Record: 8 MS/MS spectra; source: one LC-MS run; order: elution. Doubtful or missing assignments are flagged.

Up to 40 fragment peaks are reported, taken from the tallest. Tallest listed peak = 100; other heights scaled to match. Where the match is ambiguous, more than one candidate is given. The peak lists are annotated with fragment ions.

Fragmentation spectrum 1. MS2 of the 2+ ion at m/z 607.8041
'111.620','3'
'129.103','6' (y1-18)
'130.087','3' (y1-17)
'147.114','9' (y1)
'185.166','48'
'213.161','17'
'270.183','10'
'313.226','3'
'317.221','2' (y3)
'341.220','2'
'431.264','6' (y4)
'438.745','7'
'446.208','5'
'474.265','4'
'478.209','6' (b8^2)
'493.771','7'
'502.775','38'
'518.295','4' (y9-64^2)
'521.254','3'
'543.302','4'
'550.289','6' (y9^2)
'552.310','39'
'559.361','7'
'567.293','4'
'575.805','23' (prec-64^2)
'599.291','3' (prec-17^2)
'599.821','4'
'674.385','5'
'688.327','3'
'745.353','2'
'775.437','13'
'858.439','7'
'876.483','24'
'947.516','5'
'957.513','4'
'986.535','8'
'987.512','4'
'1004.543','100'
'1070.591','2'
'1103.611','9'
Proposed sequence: DM[Oxidation]RDHLNGIK
Match confidence: 90%
Alternative assignments: none
Share of listed intensity explained: 15%
Protein: CRISPR-associated protein APE2256 (DEACI_0431, A0A8S0WQR9)
Taxon: Acididesulfobacillus acetoxydans
Order taken from the database: M2-L6

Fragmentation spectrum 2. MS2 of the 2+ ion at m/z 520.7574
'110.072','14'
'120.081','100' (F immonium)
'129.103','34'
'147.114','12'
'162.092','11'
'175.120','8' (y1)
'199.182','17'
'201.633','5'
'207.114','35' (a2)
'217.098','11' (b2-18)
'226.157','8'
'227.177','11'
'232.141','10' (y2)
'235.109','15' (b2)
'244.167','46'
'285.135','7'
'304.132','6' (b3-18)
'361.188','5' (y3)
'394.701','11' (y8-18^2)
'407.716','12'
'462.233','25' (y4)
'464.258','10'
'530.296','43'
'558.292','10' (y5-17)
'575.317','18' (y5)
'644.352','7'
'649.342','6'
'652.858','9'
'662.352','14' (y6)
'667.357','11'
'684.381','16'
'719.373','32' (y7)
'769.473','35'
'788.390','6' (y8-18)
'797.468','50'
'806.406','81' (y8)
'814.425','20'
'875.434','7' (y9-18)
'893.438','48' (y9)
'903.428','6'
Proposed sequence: FSSGSLTEGR
Match confidence: 99%
Alternative assignments: none
Share of listed intensity explained: 53%
Protein: Adenylyl-sulfate reductase (DEACI_0465, A0A8S0XAH9)
Taxon: Acididesulfobacillus acetoxydans
Order taken from the database: none

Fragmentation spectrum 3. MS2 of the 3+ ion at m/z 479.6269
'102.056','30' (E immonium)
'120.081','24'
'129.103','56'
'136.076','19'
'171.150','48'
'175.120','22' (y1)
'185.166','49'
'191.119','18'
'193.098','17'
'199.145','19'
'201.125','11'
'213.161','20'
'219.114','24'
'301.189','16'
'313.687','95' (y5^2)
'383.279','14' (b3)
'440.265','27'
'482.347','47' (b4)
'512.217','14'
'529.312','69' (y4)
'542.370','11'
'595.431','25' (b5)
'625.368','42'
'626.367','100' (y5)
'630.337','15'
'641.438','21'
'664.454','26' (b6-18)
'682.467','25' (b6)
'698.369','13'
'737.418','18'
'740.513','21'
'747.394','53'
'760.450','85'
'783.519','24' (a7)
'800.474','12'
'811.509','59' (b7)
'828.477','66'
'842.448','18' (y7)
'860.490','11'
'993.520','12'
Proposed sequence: RLLVLSEPPKER
Match confidence: 99%
Alternative assignments: none
Share of listed intensity explained: 43%
Protein: Dihydropteroate synthase (DEACI_0549, A0A8S0Y1S9)
Taxon: Acididesulfobacillus acetoxydans
Order taken from the database: R1-L3, P9-E11

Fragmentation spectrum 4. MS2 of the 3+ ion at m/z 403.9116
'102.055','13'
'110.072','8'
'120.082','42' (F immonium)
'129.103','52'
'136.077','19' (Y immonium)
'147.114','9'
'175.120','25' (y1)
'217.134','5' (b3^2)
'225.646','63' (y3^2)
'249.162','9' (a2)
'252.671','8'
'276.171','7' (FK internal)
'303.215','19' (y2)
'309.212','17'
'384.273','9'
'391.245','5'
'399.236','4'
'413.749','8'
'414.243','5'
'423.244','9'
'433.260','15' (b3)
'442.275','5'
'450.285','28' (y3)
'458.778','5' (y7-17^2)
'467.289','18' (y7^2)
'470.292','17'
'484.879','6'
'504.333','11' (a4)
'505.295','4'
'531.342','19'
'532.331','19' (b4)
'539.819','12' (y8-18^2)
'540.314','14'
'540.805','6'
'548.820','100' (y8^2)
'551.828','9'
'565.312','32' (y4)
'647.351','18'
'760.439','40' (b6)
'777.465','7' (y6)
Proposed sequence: LYRVIDFKR
Match confidence: 99%
Alternative assignments: none
Share of listed intensity explained: 66%
Protein: Large ribosomal subunit protein uL2 (rplB, A0A8S0WLR4)
Taxon: Acididesulfobacillus acetoxydans
Order taken from the database: none

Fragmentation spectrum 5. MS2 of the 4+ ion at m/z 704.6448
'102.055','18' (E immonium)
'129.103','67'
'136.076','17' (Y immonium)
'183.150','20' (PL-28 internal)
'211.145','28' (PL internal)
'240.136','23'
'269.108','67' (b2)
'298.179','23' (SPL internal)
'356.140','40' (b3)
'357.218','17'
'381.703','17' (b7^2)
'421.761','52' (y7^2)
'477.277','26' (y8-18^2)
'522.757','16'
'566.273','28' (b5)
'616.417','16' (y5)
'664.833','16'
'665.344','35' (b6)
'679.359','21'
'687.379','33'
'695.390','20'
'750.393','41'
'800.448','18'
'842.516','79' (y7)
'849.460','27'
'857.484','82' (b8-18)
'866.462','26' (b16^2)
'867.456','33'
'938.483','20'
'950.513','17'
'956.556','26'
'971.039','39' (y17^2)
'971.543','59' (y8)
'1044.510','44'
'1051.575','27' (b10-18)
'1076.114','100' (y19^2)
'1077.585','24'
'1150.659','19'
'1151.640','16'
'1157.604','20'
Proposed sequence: MHSPLVPIPPRASQYGIEPELVKTR
Match confidence: 90%
Alternative assignments: none
Share of listed intensity explained: 61%
Protein: Uncharacterized protein (DEACI_1577, A0A8S0WN10)
Taxon: Acididesulfobacillus acetoxydans
Order taken from the database: M1-H2, P4-L5, P9-G16, P19-E20, L21-R25
Probable co-eluting peptide: IKNLEVNGKPVKDTDVLTVAINNYR, 4+, precursor 704.15. Ions: 679.36 y5, 750.39 y6, 849.46 y7, 950.51 y8

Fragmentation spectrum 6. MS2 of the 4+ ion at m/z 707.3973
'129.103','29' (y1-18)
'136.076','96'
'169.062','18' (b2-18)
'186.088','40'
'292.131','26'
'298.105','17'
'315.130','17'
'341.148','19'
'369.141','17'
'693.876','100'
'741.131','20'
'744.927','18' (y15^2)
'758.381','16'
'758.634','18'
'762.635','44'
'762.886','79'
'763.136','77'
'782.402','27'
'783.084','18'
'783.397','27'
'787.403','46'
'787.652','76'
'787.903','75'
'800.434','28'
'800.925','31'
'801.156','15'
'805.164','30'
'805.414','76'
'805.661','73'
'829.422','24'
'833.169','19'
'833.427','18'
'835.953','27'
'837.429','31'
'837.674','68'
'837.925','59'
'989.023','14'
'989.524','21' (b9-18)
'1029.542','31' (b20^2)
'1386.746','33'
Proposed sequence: ADHAQKIDKAIFPGIQGGPLMHVIAAK
Match confidence: 60%
Alternative assignments: something else (prob. 40%)

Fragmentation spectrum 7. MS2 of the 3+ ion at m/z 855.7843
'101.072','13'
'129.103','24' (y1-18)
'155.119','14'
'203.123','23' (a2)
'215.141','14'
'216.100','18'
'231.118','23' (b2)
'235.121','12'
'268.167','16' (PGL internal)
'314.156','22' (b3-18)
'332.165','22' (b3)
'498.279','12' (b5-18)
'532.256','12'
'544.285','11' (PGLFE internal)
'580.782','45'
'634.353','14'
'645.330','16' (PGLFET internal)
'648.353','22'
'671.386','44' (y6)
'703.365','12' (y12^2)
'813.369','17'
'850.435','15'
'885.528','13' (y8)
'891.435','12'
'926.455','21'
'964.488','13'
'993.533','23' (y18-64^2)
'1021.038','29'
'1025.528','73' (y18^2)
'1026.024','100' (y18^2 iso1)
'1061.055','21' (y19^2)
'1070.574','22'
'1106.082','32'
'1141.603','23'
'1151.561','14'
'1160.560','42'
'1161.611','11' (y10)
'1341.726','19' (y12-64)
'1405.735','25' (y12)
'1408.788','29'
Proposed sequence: VMTIAPGLFETPM[Oxidation]FETLPEAARK
Match confidence: 90%
Alternative assignments: none
Share of listed intensity explained: 54%
Protein: 3-hydroxyacyl-CoA dehydrogenase type-2 (DEACI_1945, A0A8S0WY48)
Taxon: Acididesulfobacillus acetoxydans
Order taken from the database: V1-M2, P6-T11, P12-M13, F14-E15, T16-L17, P18-K23

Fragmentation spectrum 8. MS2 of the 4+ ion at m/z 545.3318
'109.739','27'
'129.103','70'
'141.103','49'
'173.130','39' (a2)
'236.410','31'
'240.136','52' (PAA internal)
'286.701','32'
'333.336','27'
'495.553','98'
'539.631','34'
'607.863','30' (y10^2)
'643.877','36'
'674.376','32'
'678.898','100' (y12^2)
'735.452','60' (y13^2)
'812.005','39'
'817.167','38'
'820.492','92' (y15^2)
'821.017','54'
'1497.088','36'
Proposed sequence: LSPAAVGLLAAFGLDRVPVRR
Match confidence: 60%
Alternative assignments: something else (prob. 40%)

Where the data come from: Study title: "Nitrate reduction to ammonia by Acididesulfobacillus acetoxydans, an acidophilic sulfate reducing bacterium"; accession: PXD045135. The origin of the sample is Acididesulfobacillus acetoxydans. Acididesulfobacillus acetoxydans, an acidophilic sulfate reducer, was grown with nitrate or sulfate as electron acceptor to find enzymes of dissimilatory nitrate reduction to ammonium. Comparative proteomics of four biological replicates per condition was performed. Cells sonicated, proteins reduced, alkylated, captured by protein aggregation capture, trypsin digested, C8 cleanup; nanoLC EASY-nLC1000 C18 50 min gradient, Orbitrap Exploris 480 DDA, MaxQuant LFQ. Sample conditions: strain: DSM 29876; material: cells; medium: anoxic basal medium with glycerol and yeast extract; time: mid-exponential phase; treatment: sulfate as electron acceptor (20 mM sulfate). Digestion of the proteins employed trypsin. MS2 spectra: HCD, acquired on Orbitrap Exploris 480.